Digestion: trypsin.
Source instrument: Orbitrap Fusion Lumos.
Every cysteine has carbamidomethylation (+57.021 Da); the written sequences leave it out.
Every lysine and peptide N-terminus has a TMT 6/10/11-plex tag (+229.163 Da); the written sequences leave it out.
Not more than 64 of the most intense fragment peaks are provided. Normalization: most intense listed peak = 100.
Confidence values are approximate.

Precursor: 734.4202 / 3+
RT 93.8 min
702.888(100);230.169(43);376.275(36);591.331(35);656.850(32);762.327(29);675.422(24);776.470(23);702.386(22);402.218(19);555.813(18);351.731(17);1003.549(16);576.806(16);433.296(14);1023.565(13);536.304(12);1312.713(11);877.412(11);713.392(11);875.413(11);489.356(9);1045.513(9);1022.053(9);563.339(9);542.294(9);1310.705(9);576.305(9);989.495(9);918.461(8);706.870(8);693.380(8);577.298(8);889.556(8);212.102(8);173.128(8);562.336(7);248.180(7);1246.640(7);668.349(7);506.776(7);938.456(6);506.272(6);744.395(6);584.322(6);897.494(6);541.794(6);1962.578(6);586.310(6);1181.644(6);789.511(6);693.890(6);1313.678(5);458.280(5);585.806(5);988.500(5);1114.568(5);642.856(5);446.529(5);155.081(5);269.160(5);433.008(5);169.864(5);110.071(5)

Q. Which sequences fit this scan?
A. KDYTSGAMLTGELK
Estimated confidence: confident

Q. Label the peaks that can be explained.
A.
230.169 whole tag
376.275 y1
591.331 b7^2
656.850 b8^2
675.422 y4
776.470 y5
555.813 b6^2
351.731 b2^2
713.392 b9^2
489.356 y2
889.556 y6
1181.644 b7
Likely co-fragmented peptide: EQCDLLGPGMADM(+15.99)CK (3+), giving y2 536.304, b4 762.327, b5 875.413, b6 988.500, b7 1045.513